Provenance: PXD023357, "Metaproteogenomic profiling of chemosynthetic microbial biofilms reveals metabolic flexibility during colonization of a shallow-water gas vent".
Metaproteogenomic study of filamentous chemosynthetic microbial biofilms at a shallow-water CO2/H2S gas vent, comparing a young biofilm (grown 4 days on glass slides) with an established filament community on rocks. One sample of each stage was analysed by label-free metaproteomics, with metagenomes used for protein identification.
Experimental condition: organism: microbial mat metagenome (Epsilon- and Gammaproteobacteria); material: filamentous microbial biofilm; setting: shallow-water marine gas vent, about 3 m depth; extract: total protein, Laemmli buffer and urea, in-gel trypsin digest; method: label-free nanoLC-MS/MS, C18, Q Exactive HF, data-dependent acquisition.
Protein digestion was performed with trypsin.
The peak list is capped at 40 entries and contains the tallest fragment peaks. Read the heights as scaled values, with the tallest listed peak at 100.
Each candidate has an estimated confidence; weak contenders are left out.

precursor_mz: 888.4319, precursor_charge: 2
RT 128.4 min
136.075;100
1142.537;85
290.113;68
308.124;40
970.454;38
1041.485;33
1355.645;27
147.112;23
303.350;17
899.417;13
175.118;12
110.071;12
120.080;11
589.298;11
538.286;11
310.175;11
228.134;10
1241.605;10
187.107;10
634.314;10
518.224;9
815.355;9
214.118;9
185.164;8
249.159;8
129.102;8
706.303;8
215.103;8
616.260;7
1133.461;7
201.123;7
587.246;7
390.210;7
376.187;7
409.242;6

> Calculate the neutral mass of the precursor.
Take the m/z, subtract 1.00728, multiply what remains by 2, and you get 1774.849 Da.

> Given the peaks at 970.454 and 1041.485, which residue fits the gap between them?
The gap equals 71.031 and corresponds to alanine (A), which has a residue mass of 71.037.

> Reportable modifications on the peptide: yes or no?
No.

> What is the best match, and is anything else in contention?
{"GSYLNVTAATMEEVYK": "99%"}

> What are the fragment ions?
{"y1": 147.112, "y2": 310.175, "y3": 409.242, "y4": 538.286, "y7": 899.417, "y8": 970.454, "y9": 1041.485, "y10": 1142.537, "y11": 1241.605, "y12": 1355.645, "b3": 308.124, "b6": 634.314, "y1-H2O": 129.102, "b3-H2O": 290.113, "b5-NH3": 518.224, "internal VT": 201.123, "internal NV": 214.118, "internal LN": 228.134, "Imm-Y": 136.075}